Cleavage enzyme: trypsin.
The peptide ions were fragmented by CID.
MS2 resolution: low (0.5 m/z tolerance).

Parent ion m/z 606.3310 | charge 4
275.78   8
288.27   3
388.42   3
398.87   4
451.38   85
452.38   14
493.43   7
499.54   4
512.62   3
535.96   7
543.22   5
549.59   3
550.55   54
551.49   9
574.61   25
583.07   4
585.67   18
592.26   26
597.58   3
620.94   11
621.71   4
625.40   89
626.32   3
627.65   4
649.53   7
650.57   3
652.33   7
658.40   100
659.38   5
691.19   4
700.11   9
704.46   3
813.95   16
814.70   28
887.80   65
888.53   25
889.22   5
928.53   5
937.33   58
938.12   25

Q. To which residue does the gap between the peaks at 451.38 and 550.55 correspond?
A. Observed 99.17, residue mass 99.07, matched to valine (V).

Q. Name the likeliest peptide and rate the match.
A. RGHVFEESQVAGTPMFVVK(+304.21), 99%

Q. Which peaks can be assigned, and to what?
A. [(658.40, "b18+++"), (625.40, "b17+++"), (451.38, "y1"), (887.80, "b16++"), (937.33, "b17++"), (550.55, "y2"), (592.26, "b16+++ or y8++"), (585.67, "b10++"), (813.95, "b15++"), (452.38, "y1 13C"), (620.94, "b11++"), (551.49, "y2 13C"), (700.11, "b13++"), (275.78, "y2++"), (535.96, "b9++"), (627.65, "y9++"), (398.87, "y4++")]